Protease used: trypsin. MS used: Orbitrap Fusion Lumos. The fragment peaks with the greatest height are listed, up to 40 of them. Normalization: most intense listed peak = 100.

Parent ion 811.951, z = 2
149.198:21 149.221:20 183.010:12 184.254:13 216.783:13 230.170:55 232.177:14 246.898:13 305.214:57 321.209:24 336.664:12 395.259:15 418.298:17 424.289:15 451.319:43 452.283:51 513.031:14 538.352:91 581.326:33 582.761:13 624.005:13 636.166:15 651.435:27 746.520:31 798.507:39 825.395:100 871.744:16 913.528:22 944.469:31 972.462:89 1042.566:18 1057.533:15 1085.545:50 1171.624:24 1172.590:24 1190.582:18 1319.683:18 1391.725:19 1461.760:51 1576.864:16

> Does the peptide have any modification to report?
Yes. What should be reported: a TMTpro tag on the N-terminus and a TMTpro tag on K8.

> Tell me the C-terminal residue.
Lysine (K)

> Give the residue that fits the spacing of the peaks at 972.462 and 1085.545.
The interval measures 113.083 and matches leucine or isoleucine (L/I), residue mass 113.084.

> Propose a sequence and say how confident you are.
(tmtpro)-FEEDFISK(tmtpro) (prob. 0.99)

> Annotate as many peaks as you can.
y1 451.319
y2 538.352
y3 651.435
y4 798.507
y5 913.528
y6 1042.566
y7 1171.624
b1 452.283
b2 581.326
b4 825.395
b5 972.462
b6 1085.545
a1 424.289
a5 944.469
tag ion 305.214

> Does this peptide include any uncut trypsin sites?
Zero.